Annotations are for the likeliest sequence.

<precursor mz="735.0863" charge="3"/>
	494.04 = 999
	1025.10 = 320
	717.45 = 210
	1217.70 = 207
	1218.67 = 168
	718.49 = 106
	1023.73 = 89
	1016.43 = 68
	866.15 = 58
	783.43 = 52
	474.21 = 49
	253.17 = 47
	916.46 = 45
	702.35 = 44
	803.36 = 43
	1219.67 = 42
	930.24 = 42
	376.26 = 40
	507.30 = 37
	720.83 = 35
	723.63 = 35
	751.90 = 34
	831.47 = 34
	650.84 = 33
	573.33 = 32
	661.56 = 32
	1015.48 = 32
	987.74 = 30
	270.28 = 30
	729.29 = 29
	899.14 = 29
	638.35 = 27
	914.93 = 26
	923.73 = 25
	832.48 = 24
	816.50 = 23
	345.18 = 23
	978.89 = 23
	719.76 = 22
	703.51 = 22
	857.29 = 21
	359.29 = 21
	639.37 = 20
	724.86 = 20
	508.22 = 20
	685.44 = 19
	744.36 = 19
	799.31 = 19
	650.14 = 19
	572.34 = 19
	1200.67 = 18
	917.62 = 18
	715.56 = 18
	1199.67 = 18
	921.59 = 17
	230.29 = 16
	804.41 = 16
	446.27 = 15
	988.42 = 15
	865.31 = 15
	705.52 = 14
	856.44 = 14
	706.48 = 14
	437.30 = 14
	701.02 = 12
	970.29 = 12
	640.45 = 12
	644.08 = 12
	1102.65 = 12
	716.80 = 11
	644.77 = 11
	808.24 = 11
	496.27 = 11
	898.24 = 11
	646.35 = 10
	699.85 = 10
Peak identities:
mz,ion
376.26,y1
507.30,y2
717.45,y4
494.04,y6 2+
930.24,y14 2+
345.18,b1
474.21,b2
573.33,b3
702.35,b4
803.36,b5
916.46,b6
1015.48,b7
1217.70,b9
783.43,b12-H2O 2+
703.51,b4 M+1
718.49,y4 M+1
804.41,b5 M+1
917.62,b6 M+1
1218.67,b9 M+1
Candidates:
#1 [+229.1629]-DEVETIVSDLRPIMK[+229.1629] (confident)
Theoretical neutral mass: 2202.2336 Da
Precursor error: +1.6 ppm
Cleavages seen: 11 of 14
Source protein: Dynein heavy chain 8 (PAPYR_5947, A0ABQ8ULL9)
Position in protein: 2607-2621
Residues the ladder does not order: S8-D9, L10-R11, P12-I13

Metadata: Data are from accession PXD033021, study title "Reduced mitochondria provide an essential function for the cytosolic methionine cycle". Taxonomy: Paratrimastix pyriformis. Experimental condition: material: cells; tmt channels: differential centrifugation subcellular fractions (LOPIT). Proteins were digested with trypsin. The fragmentation method was CID, and the measurements were made on Orbitrap Fusion. Fragment masses are of low resolution, good to about 0.5 m/z.